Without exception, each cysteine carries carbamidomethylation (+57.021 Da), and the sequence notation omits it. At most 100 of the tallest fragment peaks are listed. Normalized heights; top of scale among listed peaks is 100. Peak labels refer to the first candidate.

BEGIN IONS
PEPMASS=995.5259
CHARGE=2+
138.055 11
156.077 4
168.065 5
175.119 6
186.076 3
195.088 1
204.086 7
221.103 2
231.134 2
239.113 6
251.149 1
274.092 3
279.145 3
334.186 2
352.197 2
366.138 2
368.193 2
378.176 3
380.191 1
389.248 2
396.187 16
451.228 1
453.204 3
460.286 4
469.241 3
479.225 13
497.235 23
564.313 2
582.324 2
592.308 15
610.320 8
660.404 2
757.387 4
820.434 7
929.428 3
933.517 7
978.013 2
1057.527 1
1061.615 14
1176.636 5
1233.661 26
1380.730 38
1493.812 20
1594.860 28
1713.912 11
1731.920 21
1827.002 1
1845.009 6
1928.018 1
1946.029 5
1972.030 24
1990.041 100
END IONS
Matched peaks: nothing assigned
Proposed sequence: not identified
Neutral mass: 1989.037 Da

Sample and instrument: Source species: Homo sapiens. Conditions of this sample: material: cerebrospinal fluid. Enzyme used for proteolysis: trypsin. The spectra were recorded on Q Exactive. Multiply charged fragments may be listed at their singly charged m/z, since the data were charge-deconvoluted.